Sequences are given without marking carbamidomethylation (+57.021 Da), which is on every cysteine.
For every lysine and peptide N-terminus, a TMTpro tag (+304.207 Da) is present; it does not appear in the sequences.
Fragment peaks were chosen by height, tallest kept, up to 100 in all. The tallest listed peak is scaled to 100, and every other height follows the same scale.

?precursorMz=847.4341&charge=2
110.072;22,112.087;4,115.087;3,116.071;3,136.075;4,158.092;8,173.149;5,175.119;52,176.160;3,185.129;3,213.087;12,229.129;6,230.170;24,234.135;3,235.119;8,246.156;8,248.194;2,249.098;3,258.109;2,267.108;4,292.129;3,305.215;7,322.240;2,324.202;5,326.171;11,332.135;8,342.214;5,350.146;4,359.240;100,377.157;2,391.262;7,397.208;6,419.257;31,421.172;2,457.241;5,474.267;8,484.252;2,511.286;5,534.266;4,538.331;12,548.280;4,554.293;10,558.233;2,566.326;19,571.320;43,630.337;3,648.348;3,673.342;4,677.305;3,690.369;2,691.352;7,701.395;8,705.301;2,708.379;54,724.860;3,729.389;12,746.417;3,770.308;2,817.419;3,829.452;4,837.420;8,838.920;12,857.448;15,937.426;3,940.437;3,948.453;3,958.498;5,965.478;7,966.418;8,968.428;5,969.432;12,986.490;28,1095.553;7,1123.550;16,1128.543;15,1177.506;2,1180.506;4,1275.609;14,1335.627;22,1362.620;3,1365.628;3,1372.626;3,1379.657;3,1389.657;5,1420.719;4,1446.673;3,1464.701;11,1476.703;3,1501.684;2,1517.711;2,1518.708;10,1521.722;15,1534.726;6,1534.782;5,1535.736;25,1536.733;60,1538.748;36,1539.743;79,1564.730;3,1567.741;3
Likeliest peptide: NFYQEHPDLAR
Conf.: high, 99%
PTMs: only the fixed ones
Formula: C70[13C]7H113N19[15N]2O22
Calculated mass: 1692.8545 Da
Precursor error: -0.5 ppm
Explained intensity: 61%
Source protein: Probable ATP-dependent RNA helicase DDX5 (DDX5, P17844)
Annotated peaks: y1 (175.12); y2 (246.16); y3 (359.24); y4 (474.27); y5 (571.32); y6 (708.38); y7 (837.42); y8 (965.48); y9 (1128.54); y10 (1275.61); b1 (419.26); b2 (566.33); b3 (729.39); b4 (857.45); b5 (986.49); b6 (1123.55); b8 (1335.63); b9++ (724.86); y1-NH3 (158.09); y2-NH3 (229.13); y3-NH3 (342.21); y4-NH3 (457.24); y5-NH3 (554.29); y6-H2O (690.37); y6-NH3 (691.35); y8-NH3 (948.45); a1 (391.26); a2 (538.33); a3 (701.40); a4 (829.45); a5 (958.50); a6 (1095.55); precursor-NH3++ (838.92); int LA (185.13); int PD (213.09); int HP (235.12); int EH-H2O (249.10); int QE (258.11); int EH (267.11); int YQ (292.13); int PDL (326.17); int HPD (350.15); int PDLA (397.21); int YQE (421.17); int YQEH (558.23); immonium H (110.07); immonium R-NH3 (112.09); immonium Y (136.08); tag ion (305.22)

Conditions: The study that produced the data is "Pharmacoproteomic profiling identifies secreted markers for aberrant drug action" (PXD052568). Species: Homo sapiens. Conditions of this sample: strain: HepaRG. Digestion was done with trypsin.